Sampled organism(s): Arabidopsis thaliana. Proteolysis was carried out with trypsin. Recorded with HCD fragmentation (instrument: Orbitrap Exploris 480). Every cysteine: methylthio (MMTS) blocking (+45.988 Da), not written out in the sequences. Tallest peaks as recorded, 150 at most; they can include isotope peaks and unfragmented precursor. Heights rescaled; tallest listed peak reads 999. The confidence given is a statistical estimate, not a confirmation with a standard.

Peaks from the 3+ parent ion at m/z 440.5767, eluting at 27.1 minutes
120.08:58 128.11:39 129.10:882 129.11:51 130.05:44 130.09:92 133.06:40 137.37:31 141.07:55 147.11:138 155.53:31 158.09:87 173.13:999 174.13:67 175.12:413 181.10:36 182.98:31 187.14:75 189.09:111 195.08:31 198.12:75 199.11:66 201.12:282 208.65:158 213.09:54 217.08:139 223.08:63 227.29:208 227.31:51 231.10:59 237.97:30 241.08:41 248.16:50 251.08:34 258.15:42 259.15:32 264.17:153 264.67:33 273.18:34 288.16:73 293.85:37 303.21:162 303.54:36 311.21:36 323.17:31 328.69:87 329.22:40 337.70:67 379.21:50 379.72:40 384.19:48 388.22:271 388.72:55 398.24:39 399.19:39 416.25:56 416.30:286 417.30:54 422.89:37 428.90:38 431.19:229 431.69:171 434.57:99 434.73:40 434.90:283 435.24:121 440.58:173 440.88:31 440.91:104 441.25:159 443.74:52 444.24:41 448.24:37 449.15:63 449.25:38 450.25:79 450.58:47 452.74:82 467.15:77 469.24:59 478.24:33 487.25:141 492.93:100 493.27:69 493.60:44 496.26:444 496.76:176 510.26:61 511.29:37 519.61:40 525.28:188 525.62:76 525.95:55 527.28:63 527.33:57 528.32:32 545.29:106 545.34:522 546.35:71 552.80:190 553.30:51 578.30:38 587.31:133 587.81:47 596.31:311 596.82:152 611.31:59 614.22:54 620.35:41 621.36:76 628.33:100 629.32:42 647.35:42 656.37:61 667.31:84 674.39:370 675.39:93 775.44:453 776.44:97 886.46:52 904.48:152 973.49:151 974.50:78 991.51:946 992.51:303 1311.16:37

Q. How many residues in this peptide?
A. The peptide is 11 residues long.

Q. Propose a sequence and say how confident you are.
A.
* KSISETEELKR (prob. 99%)

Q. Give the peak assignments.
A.
ion	m/z
SI-CO internal	173.13
y8	991.51
y4	545.34
y6	775.44
y8(2+)	496.26
y1	175.12
y5	674.39
y10(2+)	596.31
y8 M+1	992.51
y3	416.30
parent-NH3(3+)	434.90
SI internal	201.12
y6(2+)	388.22
y9(2+)	552.80
y8(2+) M+1	496.76
parent(3+)	440.58
y2	303.21
parent(3+) M+2	441.25
y3(2+)	208.65
y4-H2O(2+)	264.17
y10(2+) M+1	596.82
y7	904.48
y8-H2O	973.49
y8-H2O(2+)	487.25
SE internal	217.08
y10-H2O(2+)	587.31
parent-NH3(3+) M+1	435.24
SE-CO internal	189.09
b5	545.29
parent(3+) M+1	440.91
b6-H2O	628.33
parent-H2O(3+)	434.57
y6 M+1	776.44
y5 M+1	675.39
y5-H2O(2+)	328.69
y1-NH3	158.09
y7(2+)	452.74
y8-H2O M+1	974.50
b2-H2O	198.12
SIS internal	288.16
y4 M+1	546.35
SI-CO internal M+1	174.13
y5(2+)	337.70
b2-NH3	199.11
b5-H2O	527.28
y5-H2O	656.37
ET internal	231.10
y4-H2O	527.33
b4	416.25
y6(2+) M+1	388.72
ET-H2O internal	213.09
y3 M+1	417.30
y7-H2O(2+)	443.74
y7-H2O	886.46
y9(2+) M+1	553.30
y6-H2O(2+)	379.21
y10-H2O(2+) M+1	587.81
y7-H2O(2+) M+1	444.24
y6-H2O(2+) M+1	379.72
b3	329.22
b4-H2O	398.24
b3-H2O	311.21
y4(2+)	273.18
y4-H2O(2+) M+1	264.67
y4-NH3	528.32

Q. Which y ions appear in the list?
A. y1, y2, y3, y4, y5, y6, y7, y8, y9 and y10.

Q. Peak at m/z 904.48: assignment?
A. Ion: y7. m/z: 904.48. Corresponds to the last 7 residues (ETEELKR), charge 1+.

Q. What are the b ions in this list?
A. b3, b4 and b5.